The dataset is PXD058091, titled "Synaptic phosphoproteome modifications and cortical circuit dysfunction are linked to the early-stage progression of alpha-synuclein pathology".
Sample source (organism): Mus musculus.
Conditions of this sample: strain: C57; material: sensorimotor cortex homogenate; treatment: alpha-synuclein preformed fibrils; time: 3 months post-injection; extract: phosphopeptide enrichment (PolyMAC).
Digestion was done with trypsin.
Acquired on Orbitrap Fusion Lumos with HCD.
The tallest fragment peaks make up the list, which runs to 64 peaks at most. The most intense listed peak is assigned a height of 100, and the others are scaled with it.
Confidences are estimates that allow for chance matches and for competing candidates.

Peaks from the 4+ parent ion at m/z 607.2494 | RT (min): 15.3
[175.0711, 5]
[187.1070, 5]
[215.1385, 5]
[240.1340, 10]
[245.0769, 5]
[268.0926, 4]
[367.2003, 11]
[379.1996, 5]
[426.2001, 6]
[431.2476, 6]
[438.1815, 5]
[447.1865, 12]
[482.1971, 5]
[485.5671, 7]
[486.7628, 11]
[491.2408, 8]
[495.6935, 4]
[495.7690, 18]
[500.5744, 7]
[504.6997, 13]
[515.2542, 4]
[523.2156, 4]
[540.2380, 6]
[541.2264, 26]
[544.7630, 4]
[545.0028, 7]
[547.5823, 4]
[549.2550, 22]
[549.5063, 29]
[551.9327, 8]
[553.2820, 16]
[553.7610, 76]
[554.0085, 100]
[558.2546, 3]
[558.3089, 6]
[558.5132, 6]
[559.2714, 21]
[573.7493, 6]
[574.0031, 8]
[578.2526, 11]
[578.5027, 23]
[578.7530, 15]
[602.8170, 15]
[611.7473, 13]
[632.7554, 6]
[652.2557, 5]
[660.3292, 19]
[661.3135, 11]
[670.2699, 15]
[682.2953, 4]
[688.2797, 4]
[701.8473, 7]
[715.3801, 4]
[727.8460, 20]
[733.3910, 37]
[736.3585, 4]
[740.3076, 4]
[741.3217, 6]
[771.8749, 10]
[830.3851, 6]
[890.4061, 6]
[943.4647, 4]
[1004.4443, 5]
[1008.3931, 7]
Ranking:
1) EGKEDEAS(ph)T(ph)DVDEKPKETMK (prob. 90%)
Mods: phosphorylation on S8 and phosphorylation on T9
Chemical formula: C92H154N24O46P2S
Mass error: +1.6 ppm
Bonds covered: 8 of 19
From protein: Monocarboxylate transporter 1 (Slc16a1, P53986)
Measured neutral mass: 2424.968 Da
Stretches of unproven order: E1-E6, A7-T9, P15-E17, T18-K20
Ion assignments: 733.3910 [y6], 541.2264 [b5-H2O], 660.3292 [y11(2+)], 495.7690 [y8(2+)], 553.2820 [y9(2+)], 670.2699 [b6-H2O], 602.8170 [y10(2+)], 367.2003 [y6(2+)], 486.7628 [y8-H2O(2+)], 701.8473 [y12-H3PO4(2+)], 426.2001 [b4-H2O], 431.2476 [y7(2+)], 379.1996 [y3], 688.2797 [b6], 715.3801 [y6-H2O]